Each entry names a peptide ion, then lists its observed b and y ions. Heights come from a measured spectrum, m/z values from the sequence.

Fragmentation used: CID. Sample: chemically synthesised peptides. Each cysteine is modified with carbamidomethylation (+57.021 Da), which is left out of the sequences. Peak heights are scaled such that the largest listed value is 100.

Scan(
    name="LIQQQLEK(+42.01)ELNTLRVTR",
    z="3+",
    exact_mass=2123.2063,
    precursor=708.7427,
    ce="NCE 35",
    mz=[227.1754, 355.2340, 373.2376, 430.2591, 483.2926, 486.8011, 551.3224, 611.3511, 633.3586, 636.3751, 690.3801, 700.8964, 724.4352, 757.4385, 821.4678, 853.4778, 885.4971, 949.5264, 1006.0684],
    rel=[3.0, 4.0, 1.0, 3.0, 2.0, 4.0, 8.0, 4.0, 56.0, 13.0, 2.0, 14.0, 2.0, 30.0, 21.0, 1.0, 45.0, 100.0, 3.0],
    label=["b2", "b3", "y6++", "y7++", "b4", "y8++", "y9++", "b5", "b10++", "y10++", "b11++", "y11++", "b6", "y12++", "y13++", "b7", "y14++", "y15++", "y16++"]
)

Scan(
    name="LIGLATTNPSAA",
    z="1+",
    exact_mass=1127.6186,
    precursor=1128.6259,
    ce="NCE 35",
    mz=[345.1768, 397.2809, 459.2198, 468.3181, 560.2675, 569.3657, 661.3151, 670.4134, 732.3522, 784.4564, 845.4363, 881.5091, 902.4578, 968.5411, 1015.5419, 1039.5782],
    rel=[7.0, 2.0, 8.0, 5.0, 5.0, 8.0, 17.0, 10.0, 18.0, 86.0, 7.0, 10.0, 35.0, 20.0, 1.0, 100.0],
    label=["y4", "b4", "y5", "b5", "y6", "b6", "y7", "b7", "y8", "b8", "y9", "b9", "y10", "b10", "y11", "b11"]
)

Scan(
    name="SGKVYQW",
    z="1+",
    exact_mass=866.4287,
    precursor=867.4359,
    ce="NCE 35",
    mz=[273.1557, 333.1557, 372.2242, 496.2191, 535.2875, 595.2875, 663.3461, 723.3824, 780.4039],
    rel=[6.0, 3.0, 36.0, 8.0, 65.0, 5.0, 100.0, 15.0, 2.0],
    label=["b3", "y2", "b4", "y3", "b5", "y4", "b6", "y5", "y6"]
)

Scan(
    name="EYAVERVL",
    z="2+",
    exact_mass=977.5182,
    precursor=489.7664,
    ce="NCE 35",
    mz=[231.1703, 293.1132, 308.1949, 343.7134, 364.1503, 387.2714, 424.2191, 425.2451, 463.2187, 516.3140, 592.2613, 615.3824, 686.4196, 748.3624, 847.4308, 849.4828],
    rel=[4.9, 7.3, 2.4, 7.3, 19.5, 34.2, 95.1, 48.8, 29.3, 100.0, 19.5, 14.6, 19.5, 4.9, 17.1, 39.0],
    label=["y2", "b2", "y5++", "y6++", "b3", "y3", "b7++", "y7++", "b4", "y4", "b5", "y5", "y6", "b6", "b7", "y7"]
)

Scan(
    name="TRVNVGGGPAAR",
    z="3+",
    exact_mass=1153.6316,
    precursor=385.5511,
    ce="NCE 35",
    mz=[175.1190, 207.6266, 236.1373, 246.1561, 258.1561, 264.6481, 285.6715, 293.1588, 314.1823, 317.1932, 342.6930, 357.2245, 371.2037, 414.2459, 419.7301, 449.2487, 455.2487, 471.2674, 490.7672, 528.2889, 570.3358, 585.3104, 627.3573, 684.3787, 741.4002],
    rel=[2.0, 68.0, 37.0, 4.0, 1.0, 34.0, 26.0, 69.0, 98.0, 8.0, 32.0, 17.0, 100.0, 75.0, 2.0, 4.0, 3.0, 31.0, 2.0, 90.0, 41.0, 29.0, 24.0, 10.0, 14.0],
    label=["y1", "y4++", "y5++", "y2", "b2", "y6++", "b5++", "y7++", "b6++", "y3", "y8++", "b3", "b8++", "y4", "b9++", "y10++", "b10++", "y5", "b11++", "y6", "b5", "y7", "b6", "y8", "b8"]
)

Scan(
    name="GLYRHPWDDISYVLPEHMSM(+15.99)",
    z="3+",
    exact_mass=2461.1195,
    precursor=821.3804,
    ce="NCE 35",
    mz=[253.0853, 334.1761, 362.6981, 374.1436, 384.1258, 430.6857, 455.7378, 480.2199, 490.2773, 513.2512, 521.1847, 570.7647, 605.2676, 627.3362, 650.2272, 661.8096, 670.8228, 719.3231, 724.3889, 747.2800, 752.3544, 776.8365, 801.8886, 858.4307, 860.3641, 910.4683, 918.4026, 959.4325, 971.4783, 1025.4951, 1040.0078, 1105.5281, 1122.4958, 1140.5221, 1149.0441, 1203.0563, 1209.5278, 1253.6062, 1322.6119, 1340.6382, 1437.6389],
    rel=[2.0, 1.0, 1.0, 2.0, 2.0, 1.0, 2.0, 1.0, 2.0, 4.0, 4.0, 20.0, 1.0, 36.0, 3.0, 18.0, 22.0, 1.0, 2.0, 73.0, 30.0, 3.0, 100.0, 99.0, 37.0, 2.0, 7.0, 16.0, 3.0, 1.0, 4.0, 8.0, 7.0, 5.0, 4.0, 2.0, 10.0, 3.0, 3.0, 1.0, 1.0],
    label=["y2", "b3", "b6++", "y6++", "y3", "y7++", "b7++", "y8++", "b4", "b8++", "y4", "b9++", "y10++", "b5", "y5", "y11++", "b11++", "y12++", "b6", "y6", "b12++", "y13++", "b13++", "b14++", "y7", "b7", "y15++", "y8", "b16++", "b8", "b17++", "b18++", "y9", "b9", "b19++", "y19++", "y10", "b10", "y11", "b11", "y12"]
)

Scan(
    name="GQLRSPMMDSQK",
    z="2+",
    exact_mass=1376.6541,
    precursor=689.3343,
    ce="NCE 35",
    mz=[275.1714, 362.2034, 418.6857, 451.2228, 455.2725, 462.2017, 477.2303, 508.7362, 540.2523, 542.3045, 552.2523, 596.7943, 608.2708, 616.2816, 639.3573, 739.3113, 770.3978, 836.3641, 901.4382, 923.3961, 1016.4652, 1079.4972, 1103.4972, 1192.5813, 1231.5558],
    rel=[2.0, 35.0, 1.0, 3.0, 12.0, 1.0, 9.0, 5.0, 2.0, 15.0, 7.0, 10.0, 8.0, 8.0, 3.0, 1.0, 21.0, 11.0, 28.0, 10.0, 100.0, 3.0, 19.0, 2.0, 29.0],
    label=["y2", "y3", "y7++", "b8++", "b4", "y8++", "y4", "b9++", "y9++", "b5", "b10++", "y10++", "y5", "b11++", "b6", "y6", "b7", "y7", "b8", "y8", "b9", "y9", "b10", "y10", "b11"]
)

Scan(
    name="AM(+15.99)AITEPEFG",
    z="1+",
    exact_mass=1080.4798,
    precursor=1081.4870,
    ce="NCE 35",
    mz=[403.2010, 449.2031, 578.2457, 633.2913, 679.2933, 730.3440, 792.3774, 859.3866, 863.4146, 1006.4550, 1010.4500],
    rel=[3.0, 47.0, 6.0, 93.0, 20.0, 2.0, 6.0, 22.0, 9.0, 100.0, 2.0],
    label=["b4", "y4", "y5", "b6", "y6", "b7", "y7", "b8", "y8", "b9", "y9"]
)

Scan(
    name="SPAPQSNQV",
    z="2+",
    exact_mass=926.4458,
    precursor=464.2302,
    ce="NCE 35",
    mz=[185.0921, 246.1448, 256.1292, 353.1819, 360.1878, 447.2198, 481.2405, 568.2725, 672.3311, 682.3155, 810.3741],
    rel=[2.0, 8.0, 7.0, 1.0, 5.0, 100.0, 31.0, 8.0, 10.0, 13.0, 57.0],
    label=["b2", "y2", "b3", "b4", "y3", "y4", "b5", "b6", "y6", "b7", "b8"]
)

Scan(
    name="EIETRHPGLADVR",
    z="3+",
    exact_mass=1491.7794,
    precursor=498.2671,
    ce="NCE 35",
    mz=[175.1190, 274.1874, 364.2085, 383.6957, 460.2514, 517.2749, 552.7935, 561.3123, 573.3355, 610.3069, 625.8336, 629.3253, 630.3569, 727.4097, 766.3842],
    rel=[3.0, 94.0, 24.0, 1.0, 3.0, 2.0, 2.0, 5.0, 2.0, 100.0, 8.0, 1.0, 3.0, 2.0, 13.0],
    label=["y1", "y2", "y7++", "b6++", "y4", "b9++", "b10++", "y10++", "y5", "b11++", "y11++", "b5", "y6", "y7", "b6"]
)

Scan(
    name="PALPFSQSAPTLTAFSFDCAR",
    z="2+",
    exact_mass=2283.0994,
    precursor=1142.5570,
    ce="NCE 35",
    mz=[406.1867, 521.2137, 526.3024, 613.3344, 668.2820, 741.3930, 755.3141, 828.4250, 879.9094, 899.4622, 902.3825, 973.4196, 996.5149, 1001.9700, 1058.5121, 1074.4673, 1094.0306, 1097.5626, 1187.5514, 1210.6466, 1288.5990, 1311.6943, 1382.7314, 1385.6519, 1456.6890, 1529.7998, 1543.7209, 1616.8319, 1671.7795, 1758.8115, 1878.9272, 1905.8800],
    rel=[5.0, 3.0, 2.0, 2.0, 4.0, 6.0, 14.0, 4.0, 2.0, 17.0, 13.0, 13.0, 2.0, 89.0, 24.0, 18.0, 2.0, 5.0, 5.0, 4.0, 2.0, 3.0, 2.0, 100.0, 21.0, 5.0, 22.0, 1.0, 6.0, 6.0, 4.0, 1.0],
    label=["y3", "y4", "b5", "b6", "y5", "b7", "y6", "b8", "y16++", "b9", "y7", "y8", "b10", "y18++", "y19++", "y9", "y20++", "b11", "y10", "b12", "y11", "b13", "b14", "y12", "y13", "b15", "y14", "b16", "y15", "y16", "b18", "y17"]
)

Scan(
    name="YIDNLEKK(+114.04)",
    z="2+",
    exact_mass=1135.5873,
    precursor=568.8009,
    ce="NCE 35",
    mz=[277.1547, 389.2507, 392.1816, 430.7272, 487.2693, 506.2245, 518.2933, 619.3086, 631.3774, 745.4203, 748.3512, 860.4472, 973.5313],
    rel=[20.0, 18.0, 8.0, 5.0, 8.0, 5.0, 24.0, 10.0, 10.0, 17.0, 5.0, 100.0, 3.0],
    label=["b2", "y2", "b3", "y6++", "y7++", "b4", "y3", "b5", "y4", "y5", "b6", "y6", "y7"]
)

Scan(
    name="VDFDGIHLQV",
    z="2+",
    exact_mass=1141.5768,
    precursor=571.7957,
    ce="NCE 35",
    mz=[215.1026, 246.1448, 359.2289, 362.1711, 449.2269, 464.7480, 477.1980, 496.2878, 513.2562, 522.2615, 534.2195, 609.3719, 647.3035, 666.3933, 781.4203, 784.3624, 897.4465, 928.4887, 1025.5051, 1043.5156],
    rel=[16.0, 3.0, 3.0, 6.0, 3.0, 17.0, 16.0, 23.0, 100.0, 8.0, 6.0, 3.0, 11.0, 14.0, 13.0, 6.0, 7.0, 40.0, 10.0, 6.0],
    label=["b2", "y2", "y3", "b3", "b8++", "y8++", "b4", "y4", "b9++", "y9++", "b5", "y5", "b6", "y6", "y7", "b7", "b8", "y8", "b9", "y9"]
)